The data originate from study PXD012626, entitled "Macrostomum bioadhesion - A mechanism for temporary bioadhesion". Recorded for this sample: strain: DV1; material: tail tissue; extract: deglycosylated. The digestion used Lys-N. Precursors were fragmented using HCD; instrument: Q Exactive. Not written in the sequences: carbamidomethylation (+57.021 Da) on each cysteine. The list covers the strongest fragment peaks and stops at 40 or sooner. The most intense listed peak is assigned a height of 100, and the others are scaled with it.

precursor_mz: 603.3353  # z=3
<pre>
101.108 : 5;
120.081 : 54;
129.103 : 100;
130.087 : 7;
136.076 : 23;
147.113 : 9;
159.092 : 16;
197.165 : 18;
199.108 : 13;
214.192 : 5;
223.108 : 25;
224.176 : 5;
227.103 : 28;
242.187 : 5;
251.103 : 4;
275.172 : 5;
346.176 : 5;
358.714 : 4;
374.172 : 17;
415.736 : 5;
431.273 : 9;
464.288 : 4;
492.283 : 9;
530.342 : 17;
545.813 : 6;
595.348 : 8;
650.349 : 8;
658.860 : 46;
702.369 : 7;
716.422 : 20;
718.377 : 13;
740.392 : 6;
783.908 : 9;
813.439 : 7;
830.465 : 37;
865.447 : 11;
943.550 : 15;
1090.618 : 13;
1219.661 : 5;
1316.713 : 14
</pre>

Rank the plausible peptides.
KISYPEFLNWVRGAK
Certainty: confident, 99%
Runners-up: n/a

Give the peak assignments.
147.113 → y1
275.172 → y3
431.273 → y4
530.342 → y5
716.422 → y6
358.714 → y6++
830.465 → y7
415.736 → y7++
943.550 → y8
1090.618 → y9
545.813 → y9++
1219.661 → y10
1316.713 → y11
658.860 → y11++
740.392 → y12++
783.908 → y13++
242.187 → b2
492.283 → b4
718.377 → b6
865.447 → b7
129.103 → y1-H2O
130.087 → y1-NH3
813.439 → y7-NH3
650.349 → y11-NH3++
224.176 → b2-H2O
101.108 → a1
214.192 → a2
464.288 → a4
199.108 → int PE-CO
223.108 → int SY-CO
227.103 → int PE
251.103 → int SY
374.172 → int PEF
120.081 → imm F
136.076 → imm Y
159.092 → imm W

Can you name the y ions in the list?
y1, y3, y4, y5, y6, y7, y8, y9, y10, y11, y12 and y13.

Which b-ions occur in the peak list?
b2, b4, b6 and b7.

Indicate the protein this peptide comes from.
Calmodulin (A0A1I8J5Z2), residues 130 to 144; the same sequence is also encoded elsewhere (other genes: 1).